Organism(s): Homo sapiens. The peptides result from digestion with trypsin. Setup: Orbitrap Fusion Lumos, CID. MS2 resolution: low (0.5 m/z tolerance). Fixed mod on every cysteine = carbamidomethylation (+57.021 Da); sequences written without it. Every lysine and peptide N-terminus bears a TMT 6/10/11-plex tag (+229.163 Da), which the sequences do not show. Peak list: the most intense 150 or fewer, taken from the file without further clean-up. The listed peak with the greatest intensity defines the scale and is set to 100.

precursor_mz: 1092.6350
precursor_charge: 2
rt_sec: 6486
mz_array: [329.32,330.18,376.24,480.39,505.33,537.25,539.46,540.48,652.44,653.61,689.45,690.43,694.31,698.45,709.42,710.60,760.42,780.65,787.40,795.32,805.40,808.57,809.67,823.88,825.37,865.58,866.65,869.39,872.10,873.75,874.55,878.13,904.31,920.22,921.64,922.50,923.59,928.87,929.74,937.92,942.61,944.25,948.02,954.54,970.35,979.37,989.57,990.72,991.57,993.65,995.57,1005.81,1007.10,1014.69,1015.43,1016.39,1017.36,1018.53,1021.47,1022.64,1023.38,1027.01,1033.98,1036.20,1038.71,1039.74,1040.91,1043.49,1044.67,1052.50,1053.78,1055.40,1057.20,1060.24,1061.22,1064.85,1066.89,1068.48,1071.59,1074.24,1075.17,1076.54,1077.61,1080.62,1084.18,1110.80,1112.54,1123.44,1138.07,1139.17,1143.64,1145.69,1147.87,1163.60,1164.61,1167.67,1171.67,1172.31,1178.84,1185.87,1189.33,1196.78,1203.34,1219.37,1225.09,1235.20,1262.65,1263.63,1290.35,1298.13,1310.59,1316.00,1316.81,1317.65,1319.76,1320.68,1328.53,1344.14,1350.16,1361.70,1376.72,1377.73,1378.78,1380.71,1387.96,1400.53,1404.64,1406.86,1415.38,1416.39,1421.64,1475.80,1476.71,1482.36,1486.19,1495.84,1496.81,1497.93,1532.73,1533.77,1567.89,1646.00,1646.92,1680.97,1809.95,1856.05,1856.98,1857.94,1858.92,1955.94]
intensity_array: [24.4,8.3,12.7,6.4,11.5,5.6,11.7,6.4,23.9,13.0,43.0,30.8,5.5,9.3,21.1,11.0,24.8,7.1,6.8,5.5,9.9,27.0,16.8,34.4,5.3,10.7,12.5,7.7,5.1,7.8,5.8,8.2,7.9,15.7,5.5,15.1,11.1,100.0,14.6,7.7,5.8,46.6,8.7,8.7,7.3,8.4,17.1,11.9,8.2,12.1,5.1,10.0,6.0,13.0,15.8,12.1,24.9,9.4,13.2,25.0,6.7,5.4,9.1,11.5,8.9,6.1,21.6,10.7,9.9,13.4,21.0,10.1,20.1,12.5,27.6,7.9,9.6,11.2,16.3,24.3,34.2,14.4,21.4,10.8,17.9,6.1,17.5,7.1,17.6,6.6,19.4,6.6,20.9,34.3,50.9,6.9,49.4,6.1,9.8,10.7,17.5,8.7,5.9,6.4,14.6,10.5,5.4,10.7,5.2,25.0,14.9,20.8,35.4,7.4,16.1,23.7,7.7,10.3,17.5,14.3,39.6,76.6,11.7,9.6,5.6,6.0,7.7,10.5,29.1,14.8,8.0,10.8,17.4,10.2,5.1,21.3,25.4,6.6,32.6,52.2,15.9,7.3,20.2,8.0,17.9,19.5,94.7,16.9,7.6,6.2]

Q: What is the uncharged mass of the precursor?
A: With 1.00728 as the proton mass, (m/z − 1.00728) × 2 = 2183.255 Da.

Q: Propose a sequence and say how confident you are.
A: {"VPIIGVGGVSSGQDALEK": "99%"}

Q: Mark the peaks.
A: {"928.87": "y17++", "689.45": "y4", "1376.72": "y12", "823.88": "y15++", "1163.60": "y9", "1532.73": "y14", "808.57": "b6", "329.32": "b1", "652.44": "b4", "1495.84": "b14", "709.42": "b5", "1856.05": "y17", "989.57": "y7", "809.67": "b6 isotope", "1319.76": "y11", "922.50": "b8", "1076.54": "y8", "653.61": "b4 isotope", "376.24": "y1", "993.65": "a9", "990.72": "y7 isotope", "539.46": "b3", "505.33": "y2", "923.59": "b8 isotope", "710.60": "b5 isotope", "1475.80": "y13", "865.58": "b7", "1380.71": "b13", "1646.00": "y15", "780.65": "a6", "1167.67": "a11", "787.40": "y5-NH3", "1145.69": "y9-H2O", "1262.65": "y10"}

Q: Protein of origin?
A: Dihydroorotate dehydrogenase (quinone), mitochondrial (DHODH, Q02127), residues 327 to 344.

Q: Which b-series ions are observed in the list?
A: b1, b3, b4, b5, b6, b7, b8, b13 and b14.